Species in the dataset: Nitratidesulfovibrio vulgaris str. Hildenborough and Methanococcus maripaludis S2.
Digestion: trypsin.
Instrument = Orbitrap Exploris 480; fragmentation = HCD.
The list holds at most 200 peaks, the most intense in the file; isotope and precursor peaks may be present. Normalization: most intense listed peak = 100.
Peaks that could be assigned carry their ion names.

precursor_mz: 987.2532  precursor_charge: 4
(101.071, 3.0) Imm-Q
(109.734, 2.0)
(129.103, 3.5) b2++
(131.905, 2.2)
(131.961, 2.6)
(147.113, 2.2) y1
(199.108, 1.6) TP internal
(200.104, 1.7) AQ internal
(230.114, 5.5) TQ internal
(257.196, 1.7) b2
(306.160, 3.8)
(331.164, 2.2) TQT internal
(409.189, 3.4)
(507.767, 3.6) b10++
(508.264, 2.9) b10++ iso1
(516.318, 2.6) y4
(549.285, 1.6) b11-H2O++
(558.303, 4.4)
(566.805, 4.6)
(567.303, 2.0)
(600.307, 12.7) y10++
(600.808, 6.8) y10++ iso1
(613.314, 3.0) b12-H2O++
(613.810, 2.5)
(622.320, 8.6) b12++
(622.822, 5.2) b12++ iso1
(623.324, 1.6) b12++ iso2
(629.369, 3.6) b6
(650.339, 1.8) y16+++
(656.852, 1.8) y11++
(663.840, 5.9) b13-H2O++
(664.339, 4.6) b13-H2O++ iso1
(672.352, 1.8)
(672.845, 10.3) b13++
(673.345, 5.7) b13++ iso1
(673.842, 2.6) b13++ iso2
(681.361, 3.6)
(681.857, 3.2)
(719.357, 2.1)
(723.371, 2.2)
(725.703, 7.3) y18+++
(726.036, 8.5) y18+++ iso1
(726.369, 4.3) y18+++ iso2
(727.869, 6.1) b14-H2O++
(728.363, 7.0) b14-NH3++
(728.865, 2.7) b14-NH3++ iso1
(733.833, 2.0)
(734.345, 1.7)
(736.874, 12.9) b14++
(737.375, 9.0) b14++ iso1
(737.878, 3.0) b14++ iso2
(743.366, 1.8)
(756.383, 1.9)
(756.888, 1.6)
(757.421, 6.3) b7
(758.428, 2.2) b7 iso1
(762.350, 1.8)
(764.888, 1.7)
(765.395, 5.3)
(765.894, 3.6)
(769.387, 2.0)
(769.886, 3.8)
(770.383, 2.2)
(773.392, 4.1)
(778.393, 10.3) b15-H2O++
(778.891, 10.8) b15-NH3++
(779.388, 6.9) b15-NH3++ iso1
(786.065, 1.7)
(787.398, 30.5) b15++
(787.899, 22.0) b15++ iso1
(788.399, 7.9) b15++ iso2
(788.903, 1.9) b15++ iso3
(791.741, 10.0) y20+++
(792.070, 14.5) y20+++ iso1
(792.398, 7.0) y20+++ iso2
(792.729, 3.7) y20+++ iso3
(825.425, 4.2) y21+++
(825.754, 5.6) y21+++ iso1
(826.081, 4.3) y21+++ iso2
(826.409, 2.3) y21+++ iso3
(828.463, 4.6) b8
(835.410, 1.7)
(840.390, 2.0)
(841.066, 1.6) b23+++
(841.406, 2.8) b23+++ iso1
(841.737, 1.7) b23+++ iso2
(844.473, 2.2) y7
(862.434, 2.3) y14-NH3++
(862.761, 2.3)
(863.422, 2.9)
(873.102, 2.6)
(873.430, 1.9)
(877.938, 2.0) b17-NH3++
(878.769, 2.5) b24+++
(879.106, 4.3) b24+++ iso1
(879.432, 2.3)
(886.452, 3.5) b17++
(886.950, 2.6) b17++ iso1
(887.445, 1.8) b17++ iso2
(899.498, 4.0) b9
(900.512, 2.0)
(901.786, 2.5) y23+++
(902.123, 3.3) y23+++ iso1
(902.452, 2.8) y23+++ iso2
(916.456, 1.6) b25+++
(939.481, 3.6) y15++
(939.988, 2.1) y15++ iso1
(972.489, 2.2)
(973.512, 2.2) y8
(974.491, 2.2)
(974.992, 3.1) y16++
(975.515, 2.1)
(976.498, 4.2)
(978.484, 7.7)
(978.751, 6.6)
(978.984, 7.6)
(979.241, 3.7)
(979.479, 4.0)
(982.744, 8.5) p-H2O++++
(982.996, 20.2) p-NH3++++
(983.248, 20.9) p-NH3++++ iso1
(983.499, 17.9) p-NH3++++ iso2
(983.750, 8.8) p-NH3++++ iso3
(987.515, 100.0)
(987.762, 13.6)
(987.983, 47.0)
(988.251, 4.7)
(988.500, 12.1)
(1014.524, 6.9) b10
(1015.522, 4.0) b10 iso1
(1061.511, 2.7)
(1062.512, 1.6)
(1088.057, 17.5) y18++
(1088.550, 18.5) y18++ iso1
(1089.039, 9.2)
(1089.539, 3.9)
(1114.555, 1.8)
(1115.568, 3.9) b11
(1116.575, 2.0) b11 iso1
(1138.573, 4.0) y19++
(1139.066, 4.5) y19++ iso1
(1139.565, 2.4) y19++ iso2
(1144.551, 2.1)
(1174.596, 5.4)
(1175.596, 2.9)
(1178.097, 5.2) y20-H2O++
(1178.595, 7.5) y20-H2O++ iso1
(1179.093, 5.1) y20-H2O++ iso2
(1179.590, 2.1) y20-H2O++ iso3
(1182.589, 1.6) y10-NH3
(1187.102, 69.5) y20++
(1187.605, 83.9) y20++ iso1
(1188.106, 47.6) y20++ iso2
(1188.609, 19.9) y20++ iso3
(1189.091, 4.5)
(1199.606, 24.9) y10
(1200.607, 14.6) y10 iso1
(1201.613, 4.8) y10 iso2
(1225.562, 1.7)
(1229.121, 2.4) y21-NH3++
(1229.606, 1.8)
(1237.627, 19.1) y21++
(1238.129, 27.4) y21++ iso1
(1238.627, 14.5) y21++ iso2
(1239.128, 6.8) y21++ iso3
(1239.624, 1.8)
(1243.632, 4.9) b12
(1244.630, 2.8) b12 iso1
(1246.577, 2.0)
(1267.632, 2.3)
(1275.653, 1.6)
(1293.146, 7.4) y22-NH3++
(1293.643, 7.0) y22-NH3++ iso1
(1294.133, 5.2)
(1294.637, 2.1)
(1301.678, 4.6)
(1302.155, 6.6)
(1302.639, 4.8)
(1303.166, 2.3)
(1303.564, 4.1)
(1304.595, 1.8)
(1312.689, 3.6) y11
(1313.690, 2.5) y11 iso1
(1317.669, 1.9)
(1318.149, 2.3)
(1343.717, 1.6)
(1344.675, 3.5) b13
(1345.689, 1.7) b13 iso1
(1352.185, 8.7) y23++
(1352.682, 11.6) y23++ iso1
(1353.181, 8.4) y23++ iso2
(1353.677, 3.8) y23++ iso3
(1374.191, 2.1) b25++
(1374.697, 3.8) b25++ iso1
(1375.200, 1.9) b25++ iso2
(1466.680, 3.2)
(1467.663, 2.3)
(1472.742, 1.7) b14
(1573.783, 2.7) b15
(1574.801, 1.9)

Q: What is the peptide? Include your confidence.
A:
- KKETAAQAADTQTQTPTPEAHEWLIPEEGRDQLQK - 99%

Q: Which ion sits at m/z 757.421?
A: m/z 757.421 corresponds to b7, i.e. the first 7 residues (KKETAAQ), charge 1+.

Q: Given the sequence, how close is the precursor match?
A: The error is +8.4 ppm, given a calculated m/z of 987.2449.